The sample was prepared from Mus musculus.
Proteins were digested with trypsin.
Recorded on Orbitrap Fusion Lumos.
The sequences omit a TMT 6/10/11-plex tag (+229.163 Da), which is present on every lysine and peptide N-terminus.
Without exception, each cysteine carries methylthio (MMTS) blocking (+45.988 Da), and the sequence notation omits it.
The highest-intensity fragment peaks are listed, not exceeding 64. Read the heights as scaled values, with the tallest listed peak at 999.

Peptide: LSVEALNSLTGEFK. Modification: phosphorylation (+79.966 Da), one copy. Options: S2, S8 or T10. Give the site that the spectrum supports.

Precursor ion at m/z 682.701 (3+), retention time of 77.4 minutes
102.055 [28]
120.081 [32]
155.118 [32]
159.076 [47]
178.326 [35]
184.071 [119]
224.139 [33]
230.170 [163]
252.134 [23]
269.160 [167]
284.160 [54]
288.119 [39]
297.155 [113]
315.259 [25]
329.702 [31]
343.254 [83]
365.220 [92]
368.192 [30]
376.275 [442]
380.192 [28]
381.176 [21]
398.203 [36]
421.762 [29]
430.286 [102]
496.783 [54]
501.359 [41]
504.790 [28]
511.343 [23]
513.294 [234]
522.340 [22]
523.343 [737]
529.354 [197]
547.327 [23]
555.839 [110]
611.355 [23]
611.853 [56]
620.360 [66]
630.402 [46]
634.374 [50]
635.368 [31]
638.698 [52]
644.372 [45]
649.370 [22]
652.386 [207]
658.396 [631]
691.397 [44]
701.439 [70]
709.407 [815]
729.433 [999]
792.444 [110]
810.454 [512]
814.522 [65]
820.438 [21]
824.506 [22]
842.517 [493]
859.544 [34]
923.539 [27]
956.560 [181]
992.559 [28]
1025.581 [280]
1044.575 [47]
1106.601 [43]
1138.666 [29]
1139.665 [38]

Evidence: y5 at 810.454 and y6 at 923.539. Fits S8. Does not fit T10. b4 at 658.396, b5 at 729.433 and b6 at 842.517 can be matched with the modification on S8, but not with it on S2. The modified site is S8, giving LSVEALNS[+79.9663]LTGEFK.

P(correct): 99%
Assigned peaks: 102.055 is imm. E; 120.081 is imm. F; 159.076 is internal TG; 230.170 is tag ion; 288.119 is internal TGE; 315.259 is a1; 343.254 is b1; 376.275 is y1; 430.286 is b2; 496.783 is y7-H3PO4++; 501.359 is a3; 511.343 is b3-H2O; 523.343 is y2; 529.354 is b3; 630.402 is a4; 634.374 is y3-H2O; 652.386 is y3; 658.396 is b4; 691.397 is y4-H2O; 701.439 is a5; 709.407 is y4; 729.433 is b5; 792.444 is y5-H2O; 810.454 is y5; 814.522 is a6; 824.506 is b6-H2O; 842.517 is b6; 923.539 is y6; 956.560 is b7; 992.559 is y7-H3PO4; 1025.581 is b8-H3PO4; 1106.601 is y8-H3PO4; 1138.666 is b9-H3PO4; 1139.665 is b9-H3PO4 iso1